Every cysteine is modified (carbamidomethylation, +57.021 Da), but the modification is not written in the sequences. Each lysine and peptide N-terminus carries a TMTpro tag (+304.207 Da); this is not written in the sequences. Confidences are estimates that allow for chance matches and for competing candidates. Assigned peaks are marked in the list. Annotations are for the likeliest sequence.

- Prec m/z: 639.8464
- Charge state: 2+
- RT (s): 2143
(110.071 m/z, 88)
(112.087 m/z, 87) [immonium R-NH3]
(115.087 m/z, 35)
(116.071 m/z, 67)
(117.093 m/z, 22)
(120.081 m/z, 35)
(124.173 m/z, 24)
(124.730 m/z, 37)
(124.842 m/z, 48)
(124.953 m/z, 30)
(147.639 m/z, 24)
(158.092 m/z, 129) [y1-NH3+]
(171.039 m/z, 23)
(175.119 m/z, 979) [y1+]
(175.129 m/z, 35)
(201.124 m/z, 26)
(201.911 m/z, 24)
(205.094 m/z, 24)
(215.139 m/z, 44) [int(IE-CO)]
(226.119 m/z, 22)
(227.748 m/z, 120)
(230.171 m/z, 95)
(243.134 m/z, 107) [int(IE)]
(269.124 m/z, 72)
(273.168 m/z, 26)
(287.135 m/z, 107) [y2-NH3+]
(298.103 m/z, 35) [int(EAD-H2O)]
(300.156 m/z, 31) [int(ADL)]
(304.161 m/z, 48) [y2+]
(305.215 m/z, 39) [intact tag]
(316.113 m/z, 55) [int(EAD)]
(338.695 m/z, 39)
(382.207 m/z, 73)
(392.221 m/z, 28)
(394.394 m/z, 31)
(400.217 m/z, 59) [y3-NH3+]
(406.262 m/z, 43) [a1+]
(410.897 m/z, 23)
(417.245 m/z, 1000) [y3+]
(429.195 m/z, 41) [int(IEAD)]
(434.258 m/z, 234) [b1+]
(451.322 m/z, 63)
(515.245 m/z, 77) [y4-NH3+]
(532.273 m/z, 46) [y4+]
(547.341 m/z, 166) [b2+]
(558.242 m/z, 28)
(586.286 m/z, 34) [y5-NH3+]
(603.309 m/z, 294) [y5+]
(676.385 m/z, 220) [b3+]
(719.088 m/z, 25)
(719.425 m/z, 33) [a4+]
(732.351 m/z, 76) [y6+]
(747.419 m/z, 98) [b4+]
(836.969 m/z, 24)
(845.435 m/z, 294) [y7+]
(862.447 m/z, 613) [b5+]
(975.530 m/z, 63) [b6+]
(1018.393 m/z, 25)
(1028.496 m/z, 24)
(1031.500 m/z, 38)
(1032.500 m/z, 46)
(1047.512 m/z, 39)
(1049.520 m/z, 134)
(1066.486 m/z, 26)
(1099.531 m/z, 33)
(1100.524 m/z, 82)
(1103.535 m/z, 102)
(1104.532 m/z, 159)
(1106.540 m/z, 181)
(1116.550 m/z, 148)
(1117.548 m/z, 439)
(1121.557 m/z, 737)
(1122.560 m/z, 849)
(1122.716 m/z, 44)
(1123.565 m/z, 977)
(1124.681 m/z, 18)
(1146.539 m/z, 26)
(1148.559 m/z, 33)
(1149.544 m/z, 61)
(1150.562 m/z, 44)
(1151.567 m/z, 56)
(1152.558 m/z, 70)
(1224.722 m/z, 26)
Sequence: EIEADLER (0.99)
Mods: only the fixed ones; Chemical formula: C48[13C]7H92N12[15N]2O20; Calculated monoisotopic mass: 1277.6788 Da; Share of listed intensity explained: 47%; Species: Homo sapiens; Precursor neutral mass: 1277.678 Da; Order not shown by the fragments: none

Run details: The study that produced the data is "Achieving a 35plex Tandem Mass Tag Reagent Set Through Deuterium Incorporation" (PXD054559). Source organism: Homo sapiens. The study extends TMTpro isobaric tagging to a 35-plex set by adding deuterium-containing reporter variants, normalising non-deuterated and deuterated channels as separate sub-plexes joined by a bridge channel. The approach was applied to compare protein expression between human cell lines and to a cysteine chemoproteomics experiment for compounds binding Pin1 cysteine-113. Sample details: material: cells. Digestion of the proteins employed trypsin. These are HCD spectra.